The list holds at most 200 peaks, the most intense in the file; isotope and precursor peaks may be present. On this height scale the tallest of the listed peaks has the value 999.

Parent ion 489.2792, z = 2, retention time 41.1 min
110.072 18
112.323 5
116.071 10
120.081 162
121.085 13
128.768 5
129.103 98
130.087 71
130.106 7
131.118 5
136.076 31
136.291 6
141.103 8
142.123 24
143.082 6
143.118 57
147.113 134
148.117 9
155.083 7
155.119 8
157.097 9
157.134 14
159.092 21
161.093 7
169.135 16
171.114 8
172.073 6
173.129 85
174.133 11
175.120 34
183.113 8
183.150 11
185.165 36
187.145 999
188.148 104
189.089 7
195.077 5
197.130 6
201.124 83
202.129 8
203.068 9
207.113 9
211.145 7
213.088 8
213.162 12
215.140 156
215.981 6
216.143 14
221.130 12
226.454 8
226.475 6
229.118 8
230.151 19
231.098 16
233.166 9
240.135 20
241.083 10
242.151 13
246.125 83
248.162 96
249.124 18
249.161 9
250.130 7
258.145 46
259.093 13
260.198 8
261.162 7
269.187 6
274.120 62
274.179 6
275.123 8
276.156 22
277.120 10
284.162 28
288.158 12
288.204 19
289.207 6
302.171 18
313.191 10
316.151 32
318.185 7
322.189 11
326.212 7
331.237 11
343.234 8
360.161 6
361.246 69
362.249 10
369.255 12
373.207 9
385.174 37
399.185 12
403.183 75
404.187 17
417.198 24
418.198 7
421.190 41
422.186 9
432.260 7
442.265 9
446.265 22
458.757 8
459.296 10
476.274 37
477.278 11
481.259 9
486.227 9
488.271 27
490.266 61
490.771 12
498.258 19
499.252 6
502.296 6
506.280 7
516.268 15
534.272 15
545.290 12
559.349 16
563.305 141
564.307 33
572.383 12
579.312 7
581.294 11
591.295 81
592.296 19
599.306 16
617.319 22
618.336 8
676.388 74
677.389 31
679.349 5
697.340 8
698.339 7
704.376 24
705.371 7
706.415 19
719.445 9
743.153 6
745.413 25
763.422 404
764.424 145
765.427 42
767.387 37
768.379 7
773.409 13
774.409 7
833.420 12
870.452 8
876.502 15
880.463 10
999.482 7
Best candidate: TLSISDLTK
Assignment confidence: very strong
Mods: none | Formula: C42H76N10O16 | Theoretical neutral mass: 976.5441 Da | Error: -0.2 ppm | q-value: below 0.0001 | Observed mass: 976.544 Da | Stretches of unproven order: none
Fragment annotation:
187.145 → a2
763.422 → y7
215.140 → b2
764.424 → y7 isotope
563.305 → y5
147.113 → y1
188.148 → a2 isotope
129.103 → y1-H2O
248.162 → y2
173.129 → int LS-CO
201.124 → int LS
403.183 → int SISD
676.388 → y6
130.087 → y1-NH3
361.246 → y3
765.427 → y7 2nd isotope
476.274 → y4
564.307 → y5 isotope
316.151 → int ISD
677.389 → y6 isotope
284.162 → b3-H2O
745.413 → y7-H2O
417.198 → int SDLT
617.319 → b6
230.151 → y2-H2O
302.171 → b3
404.187 → int SISD isotope
599.306 → b6-H2O
876.502 → y8
216.143 → b2 isotope
545.290 → y5-H2O
288.158 → int SIS
174.133 → int LS-CO isotope
477.278 → y4 isotope
362.249 → y3 isotope
373.207 → y7-H2O²⁺
148.117 → y1 isotope
203.068 → int SD
343.234 → y3-H2O
183.113 → int LS-H2O
202.129 → int LS isotope
229.118 → int DL
418.198 → int SDLT isotope
130.106 → y1-H2O isotope
197.130 → b2-H2O
274.179 → a3

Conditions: Digestion: trypsin. Fragmentation mode: HCD.